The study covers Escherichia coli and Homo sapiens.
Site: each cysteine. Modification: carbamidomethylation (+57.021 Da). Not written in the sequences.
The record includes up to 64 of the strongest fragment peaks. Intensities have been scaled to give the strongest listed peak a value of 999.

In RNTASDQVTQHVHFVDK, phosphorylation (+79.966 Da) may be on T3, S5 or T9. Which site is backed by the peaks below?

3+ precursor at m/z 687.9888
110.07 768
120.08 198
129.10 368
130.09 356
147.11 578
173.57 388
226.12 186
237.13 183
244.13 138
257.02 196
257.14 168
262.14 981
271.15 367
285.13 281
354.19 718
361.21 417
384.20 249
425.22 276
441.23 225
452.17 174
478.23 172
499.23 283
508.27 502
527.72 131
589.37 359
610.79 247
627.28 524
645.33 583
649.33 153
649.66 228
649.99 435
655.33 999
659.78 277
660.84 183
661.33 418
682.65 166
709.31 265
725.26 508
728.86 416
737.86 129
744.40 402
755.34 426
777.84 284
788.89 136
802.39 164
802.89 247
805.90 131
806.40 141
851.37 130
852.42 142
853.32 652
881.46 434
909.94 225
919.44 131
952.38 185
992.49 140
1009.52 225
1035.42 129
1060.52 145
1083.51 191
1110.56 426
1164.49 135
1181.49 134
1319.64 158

Looking at b3 at 452.17 and y14++ at 805.90, the match is with T3, not with S5. Looking at b6 at 725.26, b7 at 853.32 and y9 at 1110.56, the match is with T3, not with T9. Assigned site T3: RNT[+79.9663]ASDQVTQHVHFVDK.

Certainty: strong
Competing matches: RNTAS[+79.9663]DQVTQHVHFVDK (very weak)
Explained peaks (top candidate): precursor-H3PO4+++ 655.33 | y2 262.14 | imm(H) 110.07 | b3-H3PO4 354.19 | b7 853.32 | y5 645.33 | y1 147.11 | b6-H3PO4 627.28 | b6 725.26 | y4 508.27 | y7 881.46 | b7-H3PO4 755.34 | y9 1110.56 | y3 361.21 | b13-H3PO4++ 728.86 | y6 744.40 | y1-H2O 129.10 | b2 271.15 | y1-NH3 130.09 | b13++ 777.84 | int. HFVD 499.23 | int. HF 285.13 | b11++ 659.78 | b4-H3PO4 425.22 | b12++ 709.31 | int. VHF 384.20 | b11-H3PO4++ 610.79 | b14-H3PO4++ isotope 802.89 | y7++ 441.23 | y8 1009.52 | imm(F) 120.08 | b10-H3PO4 1083.51 | b8 952.38 | y11-NH3++ 660.84 | int. HV 237.13 | b3 452.17 | b9-H3PO4++ 478.23 | int. HF-CO 257.14 | b14-H3PO4++ 802.39 | b12-H3PO4 1319.64 | y14++ isotope 806.40 | y8-NH3 992.49 | y2-H2O 244.13 | b10 1181.49 | y14++ 805.90 | b14++ 851.37 | b9-H2O 1035.42